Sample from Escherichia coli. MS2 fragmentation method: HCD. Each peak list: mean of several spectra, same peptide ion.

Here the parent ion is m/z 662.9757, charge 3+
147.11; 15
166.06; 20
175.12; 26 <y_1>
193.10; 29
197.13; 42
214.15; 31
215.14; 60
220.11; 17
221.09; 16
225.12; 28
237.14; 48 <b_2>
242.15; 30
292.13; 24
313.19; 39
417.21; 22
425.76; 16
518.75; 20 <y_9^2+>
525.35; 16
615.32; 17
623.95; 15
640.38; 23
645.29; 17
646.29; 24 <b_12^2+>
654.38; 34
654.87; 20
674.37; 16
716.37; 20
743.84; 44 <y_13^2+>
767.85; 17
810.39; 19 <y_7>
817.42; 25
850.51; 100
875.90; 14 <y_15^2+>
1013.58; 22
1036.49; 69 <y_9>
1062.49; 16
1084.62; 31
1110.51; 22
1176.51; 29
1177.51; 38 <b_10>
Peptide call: VHTYPESHPEGGLC(cam)TFR
Confidence in the match: strong, 90%
Alternatives: -
Calculated mass: 1985.9054 Da
Intensity explained: 27%
Backbone bonds with an ion: 6 of 16
Protein: S-adenosylmethionine decarboxylase proenzyme (speD, P0A7F6)
Species: Escherichia coli